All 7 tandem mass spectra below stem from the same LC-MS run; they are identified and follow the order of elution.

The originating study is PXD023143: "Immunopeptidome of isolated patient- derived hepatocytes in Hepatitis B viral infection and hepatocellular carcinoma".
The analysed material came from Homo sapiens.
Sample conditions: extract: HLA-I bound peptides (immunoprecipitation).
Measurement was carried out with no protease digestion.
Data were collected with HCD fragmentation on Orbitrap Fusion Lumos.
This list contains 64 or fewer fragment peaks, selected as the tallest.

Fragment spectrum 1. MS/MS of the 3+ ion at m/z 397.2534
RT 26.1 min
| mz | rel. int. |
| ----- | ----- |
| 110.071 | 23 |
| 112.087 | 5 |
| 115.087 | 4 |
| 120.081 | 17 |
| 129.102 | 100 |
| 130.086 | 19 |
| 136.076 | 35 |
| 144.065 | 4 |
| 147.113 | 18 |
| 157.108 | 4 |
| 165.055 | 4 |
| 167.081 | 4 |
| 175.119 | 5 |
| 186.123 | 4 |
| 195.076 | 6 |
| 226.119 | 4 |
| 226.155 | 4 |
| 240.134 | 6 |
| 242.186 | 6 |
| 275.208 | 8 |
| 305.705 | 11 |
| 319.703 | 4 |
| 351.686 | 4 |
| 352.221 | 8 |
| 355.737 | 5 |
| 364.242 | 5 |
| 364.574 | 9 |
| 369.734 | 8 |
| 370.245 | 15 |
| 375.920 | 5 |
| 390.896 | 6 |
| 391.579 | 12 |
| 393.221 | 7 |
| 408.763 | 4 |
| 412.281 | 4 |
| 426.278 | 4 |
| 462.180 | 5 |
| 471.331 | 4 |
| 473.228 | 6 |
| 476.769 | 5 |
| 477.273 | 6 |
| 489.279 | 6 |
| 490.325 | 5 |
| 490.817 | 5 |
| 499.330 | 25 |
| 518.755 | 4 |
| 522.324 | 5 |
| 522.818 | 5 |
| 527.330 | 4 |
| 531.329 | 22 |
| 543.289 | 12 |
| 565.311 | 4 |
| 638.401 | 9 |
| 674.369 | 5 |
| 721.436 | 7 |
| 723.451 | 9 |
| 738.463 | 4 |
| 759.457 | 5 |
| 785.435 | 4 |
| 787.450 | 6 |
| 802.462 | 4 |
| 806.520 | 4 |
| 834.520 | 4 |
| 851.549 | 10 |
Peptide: KLRSGLM[Oxidation]IKK
Est. probability: 0.95
Also possible: none found
Share of listed intensity explained: 47%
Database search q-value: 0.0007
Source protein: Interleukin-33 (IL33, O95760)
Position in protein: 46-55
Species: Homo sapiens
Peak assignments:
| m/z | ion |
|---|---|
| 112.087 | Imm-R-NH3 |
| 129.102 | y1-H2O+ |
| 130.086 | y1-NH3+ |
| 147.113 | y1+ |
| 242.186 | b2+ |
| 275.208 | y2+ |
| 319.703 | b6-NH3++ |
| 375.920 | p-CH4SO+++ |
| 391.579 | p-NH3+++ |
| 393.221 | b7-NH3++ |
| 471.331 | y4-CH4SO+ |
| 499.330 | y9-CH4SO++ |
| 522.324 | b9++ |
| 522.818 | y9-NH3++ |
| 531.329 | y9++ |
| 638.401 | b6-NH3+ |
| 738.463 | b7-CH4SO+ |
| 785.435 | b7-NH3+ |
| 802.462 | b7+ |
| 851.549 | b8-CH4SO+ |

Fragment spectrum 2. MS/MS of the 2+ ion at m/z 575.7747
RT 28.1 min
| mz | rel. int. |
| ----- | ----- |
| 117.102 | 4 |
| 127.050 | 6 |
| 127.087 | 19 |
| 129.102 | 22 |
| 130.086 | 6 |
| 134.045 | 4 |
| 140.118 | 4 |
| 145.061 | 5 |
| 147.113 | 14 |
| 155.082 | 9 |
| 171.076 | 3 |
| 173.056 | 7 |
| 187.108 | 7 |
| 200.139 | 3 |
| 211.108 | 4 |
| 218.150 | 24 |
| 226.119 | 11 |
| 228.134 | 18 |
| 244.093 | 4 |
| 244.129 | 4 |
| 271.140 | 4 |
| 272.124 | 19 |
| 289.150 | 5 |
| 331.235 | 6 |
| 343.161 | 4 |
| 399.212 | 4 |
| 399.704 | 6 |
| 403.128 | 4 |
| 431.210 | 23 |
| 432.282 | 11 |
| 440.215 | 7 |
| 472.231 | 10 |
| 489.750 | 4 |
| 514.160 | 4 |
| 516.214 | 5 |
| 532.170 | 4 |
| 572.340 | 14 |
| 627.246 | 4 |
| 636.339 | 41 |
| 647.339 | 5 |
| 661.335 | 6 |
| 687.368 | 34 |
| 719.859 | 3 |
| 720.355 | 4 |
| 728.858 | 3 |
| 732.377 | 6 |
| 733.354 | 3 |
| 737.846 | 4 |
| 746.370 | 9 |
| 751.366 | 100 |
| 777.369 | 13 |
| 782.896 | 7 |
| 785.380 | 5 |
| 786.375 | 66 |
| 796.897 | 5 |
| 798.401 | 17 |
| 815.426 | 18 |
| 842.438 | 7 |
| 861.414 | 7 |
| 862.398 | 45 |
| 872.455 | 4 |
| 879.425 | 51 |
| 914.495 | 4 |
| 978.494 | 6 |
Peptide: GDVQDGM[Oxidation]TIAK
Est. probability: 0.99
Also possible: none found
Share of listed intensity explained: 64%
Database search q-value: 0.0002
Source protein: Aldehyde dehydrogenase, mitochondrial (ALDH2, P05091)
Position in protein: 404-414
Species: Homo sapiens
Peak assignments:
| m/z | ion |
|---|---|
| 129.102 | y1-H2O+ |
| 130.086 | y1-NH3+ |
| 145.061 | a2+ |
| 147.113 | y1+ |
| 173.056 | b2+ |
| 200.139 | y2-H2O+ |
| 218.150 | y2+ |
| 228.134 | internal VQ |
| 244.093 | internal QD |
| 244.129 | a3+ |
| 272.124 | b3+ |
| 331.235 | y3+ |
| 343.161 | internal DVQ |
| 431.210 | y8-H2O++ |
| 432.282 | y4+ |
| 440.215 | y8++ |
| 489.750 | y9++ |
| 572.340 | y6-CH4SO+ |
| 636.339 | y6+ |
| 687.368 | y7-CH4SO+ |
| 733.354 | y7-H2O+ |
| 751.366 | y7+ |
| 815.426 | y8-CH4SO+ |
| 861.414 | y8-H2O+ |
| 862.398 | y8-NH3+ |
| 879.425 | y8+ |
| 914.495 | y9-CH4SO+ |
| 978.494 | y9+ |

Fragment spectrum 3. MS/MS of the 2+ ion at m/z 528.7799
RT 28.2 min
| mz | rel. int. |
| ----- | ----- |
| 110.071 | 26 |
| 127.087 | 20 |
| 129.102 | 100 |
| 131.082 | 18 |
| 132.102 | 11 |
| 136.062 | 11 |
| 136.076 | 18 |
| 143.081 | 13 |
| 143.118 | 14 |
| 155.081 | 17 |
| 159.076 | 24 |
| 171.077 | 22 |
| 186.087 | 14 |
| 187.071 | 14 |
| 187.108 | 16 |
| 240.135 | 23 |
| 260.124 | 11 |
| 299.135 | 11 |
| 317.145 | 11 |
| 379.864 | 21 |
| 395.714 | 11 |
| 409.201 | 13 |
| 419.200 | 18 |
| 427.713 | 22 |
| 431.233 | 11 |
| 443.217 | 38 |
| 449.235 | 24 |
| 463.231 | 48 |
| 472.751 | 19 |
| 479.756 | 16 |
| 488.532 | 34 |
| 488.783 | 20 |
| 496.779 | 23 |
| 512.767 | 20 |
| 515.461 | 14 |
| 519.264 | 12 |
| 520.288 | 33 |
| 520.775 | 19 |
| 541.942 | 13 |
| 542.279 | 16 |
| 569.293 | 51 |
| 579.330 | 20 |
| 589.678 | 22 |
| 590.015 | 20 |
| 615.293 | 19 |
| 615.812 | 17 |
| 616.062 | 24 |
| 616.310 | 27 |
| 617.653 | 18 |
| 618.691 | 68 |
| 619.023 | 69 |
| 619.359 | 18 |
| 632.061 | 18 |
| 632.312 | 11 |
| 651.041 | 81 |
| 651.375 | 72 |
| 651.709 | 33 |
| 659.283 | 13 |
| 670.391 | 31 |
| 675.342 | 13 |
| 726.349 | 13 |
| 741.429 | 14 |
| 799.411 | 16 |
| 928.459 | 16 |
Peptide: KELAHM[Oxidation]QAL
Est. probability: 0.90
Also possible: none found
Share of listed intensity explained: 16%
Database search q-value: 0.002
Source protein: Centrosomal protein of 120 kDa (CEP120, Q8N960)
Position in protein: 675-683
Species: Homo sapiens
Peak assignments:
| m/z | ion |
|---|---|
| 110.071 | Imm-H |
| 132.102 | y1+ |
| 240.135 | b2-H2O+ |
| 419.200 | b7-NH3++ |
| 427.713 | b7++ |
| 463.231 | b8++ |
| 496.779 | p-CH4SO++ |
| 579.330 | b5+ |
| 615.293 | y5+ |
| 799.411 | y7+ |
| 928.459 | y8+ |

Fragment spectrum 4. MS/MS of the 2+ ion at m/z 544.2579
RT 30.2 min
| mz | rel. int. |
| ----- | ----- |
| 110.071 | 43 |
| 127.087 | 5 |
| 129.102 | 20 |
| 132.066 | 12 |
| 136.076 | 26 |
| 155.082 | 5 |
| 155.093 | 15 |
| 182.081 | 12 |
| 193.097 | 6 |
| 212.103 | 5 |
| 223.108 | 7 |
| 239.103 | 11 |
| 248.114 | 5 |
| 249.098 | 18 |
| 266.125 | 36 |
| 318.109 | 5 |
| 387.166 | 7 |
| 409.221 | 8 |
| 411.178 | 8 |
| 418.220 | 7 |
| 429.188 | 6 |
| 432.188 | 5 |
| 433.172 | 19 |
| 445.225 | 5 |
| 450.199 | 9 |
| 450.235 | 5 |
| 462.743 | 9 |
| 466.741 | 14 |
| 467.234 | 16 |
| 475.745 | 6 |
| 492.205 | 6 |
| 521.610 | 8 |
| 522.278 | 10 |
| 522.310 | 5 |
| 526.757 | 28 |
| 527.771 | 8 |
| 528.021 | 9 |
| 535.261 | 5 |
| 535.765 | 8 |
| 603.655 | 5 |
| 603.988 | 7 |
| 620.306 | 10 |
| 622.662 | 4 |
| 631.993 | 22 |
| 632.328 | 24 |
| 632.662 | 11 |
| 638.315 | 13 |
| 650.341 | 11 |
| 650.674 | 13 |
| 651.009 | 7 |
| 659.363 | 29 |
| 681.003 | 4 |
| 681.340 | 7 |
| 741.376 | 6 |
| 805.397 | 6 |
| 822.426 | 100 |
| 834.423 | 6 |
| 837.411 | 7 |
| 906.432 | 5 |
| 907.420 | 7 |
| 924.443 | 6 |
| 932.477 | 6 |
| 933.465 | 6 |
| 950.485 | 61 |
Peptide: YSKASTPNGY
Est. probability: 0.99
Also possible: none found
Share of listed intensity explained: 17%
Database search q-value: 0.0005
Source protein: Fibrinogen gamma chain (FGG, P02679)
Position in protein: 380-389
Species: Homo sapiens
Peak assignments:
| m/z | ion |
|---|---|
| 136.076 | Imm-Y |
| 182.081 | y1+ |
| 223.108 | a2+ |
| 239.103 | y2+ |
| 432.188 | y4-H2O+ |
| 433.172 | y4-NH3+ |
| 450.199 | y4+ |
| 450.235 | b4+ |
| 620.306 | b6-H2O+ |
| 638.315 | b6+ |
| 837.411 | y8+ |
| 906.432 | b9+ |
| 907.420 | y9-NH3+ |
| 924.443 | y9+ |
Probably co-isolated: HQYHIRAY (2+), giving b2+ 266.125, y3+ 409.221, b3+ 429.188, y5+ 659.363, y6+ 822.426, y7+ 950.485

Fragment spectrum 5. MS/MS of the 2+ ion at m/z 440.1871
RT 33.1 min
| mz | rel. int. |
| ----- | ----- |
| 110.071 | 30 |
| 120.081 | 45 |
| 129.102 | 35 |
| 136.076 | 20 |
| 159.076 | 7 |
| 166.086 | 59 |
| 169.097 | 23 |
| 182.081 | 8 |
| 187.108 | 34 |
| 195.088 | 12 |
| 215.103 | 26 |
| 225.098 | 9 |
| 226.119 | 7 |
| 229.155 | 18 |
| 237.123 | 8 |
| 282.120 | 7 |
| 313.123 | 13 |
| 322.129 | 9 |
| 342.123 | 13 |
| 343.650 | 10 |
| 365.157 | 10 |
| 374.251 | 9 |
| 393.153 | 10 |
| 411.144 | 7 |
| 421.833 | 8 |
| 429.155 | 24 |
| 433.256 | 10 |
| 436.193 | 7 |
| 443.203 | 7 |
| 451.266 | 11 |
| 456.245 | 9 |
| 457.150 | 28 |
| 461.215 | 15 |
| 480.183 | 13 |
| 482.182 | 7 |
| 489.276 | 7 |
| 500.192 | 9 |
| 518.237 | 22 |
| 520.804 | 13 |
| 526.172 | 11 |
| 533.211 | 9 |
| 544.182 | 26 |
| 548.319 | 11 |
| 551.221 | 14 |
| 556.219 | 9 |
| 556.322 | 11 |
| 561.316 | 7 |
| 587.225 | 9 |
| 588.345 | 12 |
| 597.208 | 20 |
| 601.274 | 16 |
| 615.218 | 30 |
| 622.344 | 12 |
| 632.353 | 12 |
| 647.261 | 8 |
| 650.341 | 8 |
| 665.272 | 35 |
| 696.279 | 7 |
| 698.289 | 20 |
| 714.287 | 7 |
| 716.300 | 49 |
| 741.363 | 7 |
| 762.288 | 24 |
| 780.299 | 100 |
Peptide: VDM[Oxidation]GHSAF
Est. probability: 0.99
Also possible: none found
Share of listed intensity explained: 57%
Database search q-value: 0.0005
Source protein: Heat shock protein 105 kDa (HSPH1, Q92598)
Position in protein: 201-208
Species: Homo sapiens
Peak assignments:
| m/z | ion |
|---|---|
| 110.071 | Imm-H |
| 120.081 | Imm-F |
| 159.076 | internal SA |
| 166.086 | y1+ |
| 187.108 | a2+ |
| 195.088 | internal GH |
| 215.103 | b2+ |
| 225.098 | internal HS |
| 237.123 | y2+ |
| 282.120 | internal GHS |
| 313.123 | b6-H2O++ |
| 322.129 | b6++ |
| 342.123 | internal M[Oxidation]GH |
| 429.155 | internal M[Oxidation]GHS |
| 443.203 | y4-H2O+ |
| 457.150 | internal DM[Oxidation]GH |
| 461.215 | y4+ |
| 518.237 | y5+ |
| 556.219 | b5+ |
| 601.274 | y6-CH4SO+ |
| 647.261 | y6-H2O+ |
| 665.272 | y6+ |
| 696.279 | b7-H2O+ |
| 714.287 | b7+ |
| 716.300 | y7-CH4SO+ |
| 762.288 | y7-H2O+ |
| 780.299 | y7+ |

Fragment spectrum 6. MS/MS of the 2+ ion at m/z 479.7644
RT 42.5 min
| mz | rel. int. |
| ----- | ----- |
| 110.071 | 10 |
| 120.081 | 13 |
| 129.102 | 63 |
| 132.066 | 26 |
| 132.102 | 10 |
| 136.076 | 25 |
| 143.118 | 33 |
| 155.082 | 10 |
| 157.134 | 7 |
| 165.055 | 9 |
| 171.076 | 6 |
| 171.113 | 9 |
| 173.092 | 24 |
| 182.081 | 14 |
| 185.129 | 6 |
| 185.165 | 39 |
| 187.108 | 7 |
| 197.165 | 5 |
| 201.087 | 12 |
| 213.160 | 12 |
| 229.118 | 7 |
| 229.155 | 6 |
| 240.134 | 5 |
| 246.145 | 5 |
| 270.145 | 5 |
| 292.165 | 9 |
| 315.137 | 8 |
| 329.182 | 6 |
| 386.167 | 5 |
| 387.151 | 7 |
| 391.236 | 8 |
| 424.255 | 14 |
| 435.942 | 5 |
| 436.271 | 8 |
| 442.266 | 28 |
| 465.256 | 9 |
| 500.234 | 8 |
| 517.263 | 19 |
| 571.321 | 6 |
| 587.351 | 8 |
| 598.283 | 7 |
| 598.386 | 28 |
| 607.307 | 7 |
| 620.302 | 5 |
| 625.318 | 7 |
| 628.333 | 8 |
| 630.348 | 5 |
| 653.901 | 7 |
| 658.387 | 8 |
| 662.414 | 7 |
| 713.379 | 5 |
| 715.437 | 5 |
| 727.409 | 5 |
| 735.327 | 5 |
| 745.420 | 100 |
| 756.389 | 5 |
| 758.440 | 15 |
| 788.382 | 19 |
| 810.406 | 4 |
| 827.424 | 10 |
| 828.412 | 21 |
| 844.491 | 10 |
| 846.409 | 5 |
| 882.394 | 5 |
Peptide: AEKLPSSNL
Est. probability: 0.99
Also possible: none found
Share of listed intensity explained: 22%
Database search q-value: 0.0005
Source protein: Starch-binding domain-containing protein 1 (STBD1, O95210)
Position in protein: 170-178
Species: Homo sapiens
Peak assignments:
| m/z | ion |
|---|---|
| 132.102 | y1+ |
| 173.092 | a2+ |
| 201.087 | b2+ |
| 229.118 | y2-NH3+ |
| 246.145 | y2+ |
| 329.182 | b3+ |
| 386.167 | internal PSSN |
| 424.255 | b4-H2O+ |
| 442.266 | b4+ |
| 500.234 | y5-NH3+ |
| 517.263 | y5+ |
| 630.348 | y6+ |
| 713.379 | b7+ |
| 758.440 | y7+ |
| 810.406 | b8-NH3+ |
| 827.424 | b8+ |

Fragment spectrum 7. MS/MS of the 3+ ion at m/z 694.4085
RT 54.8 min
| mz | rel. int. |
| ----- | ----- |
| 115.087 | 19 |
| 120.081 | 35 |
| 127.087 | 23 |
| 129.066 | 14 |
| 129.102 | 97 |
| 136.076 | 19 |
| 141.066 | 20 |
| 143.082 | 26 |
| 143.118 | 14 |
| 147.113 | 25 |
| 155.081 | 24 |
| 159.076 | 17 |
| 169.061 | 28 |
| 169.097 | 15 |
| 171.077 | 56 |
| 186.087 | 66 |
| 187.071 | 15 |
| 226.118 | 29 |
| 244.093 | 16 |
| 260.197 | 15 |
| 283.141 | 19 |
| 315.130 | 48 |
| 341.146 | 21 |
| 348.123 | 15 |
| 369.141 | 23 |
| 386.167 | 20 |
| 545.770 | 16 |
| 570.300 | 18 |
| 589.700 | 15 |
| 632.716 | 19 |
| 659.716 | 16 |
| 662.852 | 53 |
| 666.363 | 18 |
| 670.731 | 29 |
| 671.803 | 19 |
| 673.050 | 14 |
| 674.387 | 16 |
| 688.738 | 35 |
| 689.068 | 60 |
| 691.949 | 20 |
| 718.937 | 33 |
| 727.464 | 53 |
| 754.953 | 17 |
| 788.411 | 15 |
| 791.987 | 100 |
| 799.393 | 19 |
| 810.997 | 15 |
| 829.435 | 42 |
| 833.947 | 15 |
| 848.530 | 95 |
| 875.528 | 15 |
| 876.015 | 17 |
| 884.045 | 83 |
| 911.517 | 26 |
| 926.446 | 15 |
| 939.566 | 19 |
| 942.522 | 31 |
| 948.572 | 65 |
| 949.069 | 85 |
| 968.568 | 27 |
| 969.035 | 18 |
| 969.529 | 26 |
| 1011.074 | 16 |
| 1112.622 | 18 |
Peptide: ANEALEAAKRLNAKEIVLK
Est. probability: 0.90
Also possible: none found
Share of listed intensity explained: 54%
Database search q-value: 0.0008
Source protein: Succinate--CoA ligase [GDP-forming] subunit beta, mitochondrial (SUCLG2, Q96I99)
Position in protein: 65-83
Species: Homo sapiens
Peak assignments:
| m/z | ion |
|---|---|
| 129.102 | y1-H2O+ |
| 147.113 | y1+ |
| 169.061 | b2-NH3+ |
| 186.087 | b2+ |
| 260.197 | y2+ |
| 315.130 | b3+ |
| 369.141 | b4-NH3+ |
| 386.167 | b4+ |
| 589.700 | y16+++ |
| 632.716 | y17+++ |
| 670.731 | y18+++ |
| 688.738 | p-NH3+++ |
| 689.068 | p-NH3+++ isotope |
| 691.949 | y12++ |
| 727.464 | y13++ |
| 791.987 | y14++ |
| 848.530 | y15++ |
| 875.528 | y16-NH3++ |
| 884.045 | y16++ |
| 911.517 | b17++ |
| 939.566 | y17-H2O++ |
| 948.572 | y17++ |
| 949.069 | y17++ isotope |